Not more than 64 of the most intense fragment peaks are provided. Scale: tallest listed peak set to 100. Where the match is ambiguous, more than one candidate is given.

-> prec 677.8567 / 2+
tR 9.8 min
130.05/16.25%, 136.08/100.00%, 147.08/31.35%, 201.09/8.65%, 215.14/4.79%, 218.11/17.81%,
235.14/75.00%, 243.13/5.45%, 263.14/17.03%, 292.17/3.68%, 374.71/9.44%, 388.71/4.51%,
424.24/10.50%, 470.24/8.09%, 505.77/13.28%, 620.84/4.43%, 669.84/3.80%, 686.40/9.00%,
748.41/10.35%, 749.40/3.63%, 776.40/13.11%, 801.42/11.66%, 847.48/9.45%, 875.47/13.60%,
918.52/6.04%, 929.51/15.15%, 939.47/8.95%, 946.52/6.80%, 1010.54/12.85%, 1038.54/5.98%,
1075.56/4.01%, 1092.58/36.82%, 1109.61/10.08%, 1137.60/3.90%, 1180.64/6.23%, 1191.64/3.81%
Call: YVYKDRNVVAQ (firm)
Mods: none; Formula: C61H95N17O18; Theoretical neutral mass: 1353.7041 Da; Precursor mass error: -3.9 ppm; Share of listed intensity explained: 76%; Bonds covered: 9 of 10; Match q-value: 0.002; Stretches of unproven order: R6-N7
Fragment ions: y1 (147.08); y2 (218.11); y6 (686.40); y7 (801.42); y8 (929.51); y9 (1092.58); y10 (1191.64); b2 (263.14); b7 (939.47); b7++ (470.24); b8 (1038.54); b9 (1137.60); y1-NH3 (130.05); y2-NH3 (201.09); y9-NH3 (1075.56); a2 (235.14); a8 (1010.54); a9 (1109.61); int. YK (292.17); imm Y (136.08)

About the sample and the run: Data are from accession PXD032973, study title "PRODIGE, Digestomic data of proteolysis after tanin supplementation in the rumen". The sample was sourced from Medicago x varia. Peptides from in vitro digestion extracted as in published meat-digestion protocol; identification by high-resolution LC-MS/MS (LTQ Orbitrap Velos, Q Exactive HF), label-free quantitation of peptidomic and proteomic data. Undigested sample; no protease applied.